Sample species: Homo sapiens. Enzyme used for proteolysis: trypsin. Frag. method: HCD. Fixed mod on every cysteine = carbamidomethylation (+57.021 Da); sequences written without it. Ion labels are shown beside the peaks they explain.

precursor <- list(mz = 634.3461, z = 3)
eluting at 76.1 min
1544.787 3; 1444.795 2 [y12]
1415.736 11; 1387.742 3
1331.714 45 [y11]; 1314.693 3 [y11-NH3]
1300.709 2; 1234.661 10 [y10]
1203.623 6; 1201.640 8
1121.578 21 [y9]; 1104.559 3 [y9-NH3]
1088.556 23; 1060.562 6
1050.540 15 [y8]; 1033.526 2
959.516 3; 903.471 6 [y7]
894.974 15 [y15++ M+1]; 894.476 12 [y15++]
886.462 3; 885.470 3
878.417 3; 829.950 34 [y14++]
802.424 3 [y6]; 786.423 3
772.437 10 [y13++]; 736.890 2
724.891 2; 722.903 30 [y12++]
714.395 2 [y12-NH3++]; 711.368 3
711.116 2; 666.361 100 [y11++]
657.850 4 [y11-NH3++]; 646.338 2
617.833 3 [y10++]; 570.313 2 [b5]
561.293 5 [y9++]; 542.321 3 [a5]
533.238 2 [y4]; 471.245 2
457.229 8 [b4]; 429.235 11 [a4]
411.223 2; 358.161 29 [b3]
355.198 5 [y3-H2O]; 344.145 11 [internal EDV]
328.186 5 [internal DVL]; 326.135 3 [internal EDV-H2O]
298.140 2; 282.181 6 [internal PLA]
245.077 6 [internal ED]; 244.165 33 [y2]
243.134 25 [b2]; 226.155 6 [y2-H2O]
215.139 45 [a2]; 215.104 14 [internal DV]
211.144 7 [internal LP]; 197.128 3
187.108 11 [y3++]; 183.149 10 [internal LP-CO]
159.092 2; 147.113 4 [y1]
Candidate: LEDVLPLAFTRLCEPK
P(correct): 99%
Monoisotopic mass: 1900.0128 Da; Precursor error: +1.9 ppm; Bonds covered: 14 of 15; From protein: Heterochromatin protein 1-binding protein 3 (HP1BP3, Q5SSJ5); Organism: Homo sapiens; Neutral mass: 1900.016 Da; Residues whose order the peaks leave open: R11-L12